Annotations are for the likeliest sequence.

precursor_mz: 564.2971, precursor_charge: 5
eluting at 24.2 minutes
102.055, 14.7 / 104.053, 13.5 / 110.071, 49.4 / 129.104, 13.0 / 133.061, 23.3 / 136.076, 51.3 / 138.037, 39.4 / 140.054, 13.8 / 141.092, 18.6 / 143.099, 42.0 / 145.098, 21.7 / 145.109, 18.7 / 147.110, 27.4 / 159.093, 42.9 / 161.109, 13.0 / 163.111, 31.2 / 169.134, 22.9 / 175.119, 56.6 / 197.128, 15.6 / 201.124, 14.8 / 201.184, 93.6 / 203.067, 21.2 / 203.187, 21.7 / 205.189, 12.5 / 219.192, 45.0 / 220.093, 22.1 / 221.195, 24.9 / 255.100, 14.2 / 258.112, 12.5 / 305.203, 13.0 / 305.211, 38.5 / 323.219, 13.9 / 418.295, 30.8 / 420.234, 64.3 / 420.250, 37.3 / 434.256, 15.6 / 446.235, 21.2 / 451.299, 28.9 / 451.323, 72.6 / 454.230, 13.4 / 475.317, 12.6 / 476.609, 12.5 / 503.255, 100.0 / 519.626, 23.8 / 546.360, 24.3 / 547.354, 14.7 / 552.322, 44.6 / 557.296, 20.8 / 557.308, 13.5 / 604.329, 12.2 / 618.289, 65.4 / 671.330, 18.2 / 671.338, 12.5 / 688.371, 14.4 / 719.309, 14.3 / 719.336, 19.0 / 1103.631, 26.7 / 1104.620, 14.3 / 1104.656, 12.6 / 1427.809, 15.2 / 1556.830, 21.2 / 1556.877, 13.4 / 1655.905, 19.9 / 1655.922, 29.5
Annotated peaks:
175.119: y(1)
446.235: y(4)
503.255: y(5)
420.234: b(1)
557.296: b(2)
671.338: b(3)
1103.631: b(4)
552.322: b(4)++
1427.809: b(7)
476.609: b(7)+++
1556.877: b(8)
519.626: b(8)+++
1655.922: b(9)
454.230: int(PVQE)
102.055: Imm-E
104.053: Imm-M
110.071: Imm-H
305.211: tag ion
Peptide call: (itraq8)-DHNK(itraq8)PVQEVIAEMTNGGVDR 99%
Modified residues: an iTRAQ 8-plex tag on the N-terminus and an iTRAQ 8-plex tag on K4; Calculated monoisotopic mass: 2816.4700 Da; Cleavages seen: 10 of 19; Order not shown by the fragments: P5-Q7, I10-N15, G17-D19

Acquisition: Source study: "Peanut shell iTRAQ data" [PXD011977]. Derived from Arachis hypogaea. Recorded for this sample: run type: fraction series; material: shell; extract: high-pH reversed-phase peptide fraction; itraq channels: mixed treatment conditions. Enzymatic digestion was performed using trypsin. The measurements were made on TripleTOF 5600.